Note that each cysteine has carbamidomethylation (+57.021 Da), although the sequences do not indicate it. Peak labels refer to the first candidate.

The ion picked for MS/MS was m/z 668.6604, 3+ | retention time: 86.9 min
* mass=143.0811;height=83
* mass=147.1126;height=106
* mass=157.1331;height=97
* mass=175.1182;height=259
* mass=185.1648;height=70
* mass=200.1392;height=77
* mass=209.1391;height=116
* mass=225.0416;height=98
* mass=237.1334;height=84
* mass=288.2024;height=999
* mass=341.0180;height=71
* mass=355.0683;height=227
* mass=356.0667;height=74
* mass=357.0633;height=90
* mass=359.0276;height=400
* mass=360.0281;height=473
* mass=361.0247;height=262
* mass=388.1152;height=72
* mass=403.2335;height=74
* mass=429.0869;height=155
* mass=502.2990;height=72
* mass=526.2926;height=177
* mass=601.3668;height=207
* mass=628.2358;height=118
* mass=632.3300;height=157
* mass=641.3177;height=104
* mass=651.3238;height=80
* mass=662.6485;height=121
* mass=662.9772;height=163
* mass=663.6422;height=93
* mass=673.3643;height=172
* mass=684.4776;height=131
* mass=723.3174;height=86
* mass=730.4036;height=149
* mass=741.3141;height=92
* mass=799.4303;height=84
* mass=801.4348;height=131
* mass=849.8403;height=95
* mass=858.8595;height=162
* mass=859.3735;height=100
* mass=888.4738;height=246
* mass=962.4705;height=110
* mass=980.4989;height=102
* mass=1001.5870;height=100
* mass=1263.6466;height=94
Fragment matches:
m/z 526.2926: y(4)
m/z 673.3643: y(5)
m/z 662.9772: prec-NH3 3+
m/z 632.3300: y(11) 2+
m/z 662.6485: prec-H2O 3+
m/z 147.1126: y(1)
m/z 1263.6466: y(11)
m/z 741.3141: b(6)
m/z 723.3174: b(6)-H2O
m/z 388.1152: b(3)-H2O
Best candidate: EEM(+15.99)VHVPDGIAHFLEHK, probability 0.90
Mods: oxidation on M3; Formula: C89H134N24O27S; Precursor error: +1.1 ppm; Explained intensity: 18%; Backbone bonds with an ion: 4 of 16; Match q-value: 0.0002; Organism: Bacillus atrophaeus; Precursor neutral mass: 2002.959 Da

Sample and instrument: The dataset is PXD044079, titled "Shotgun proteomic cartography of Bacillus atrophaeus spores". The origin of the sample is Bacillus atrophaeus ATCC 9372. Experimental condition: strain: ATCC 9372; material: spores; extract: SDS-PAGE single band, trypsin digest. Protease used: trypsin. The instrument in this experiment was Q Exactive HF.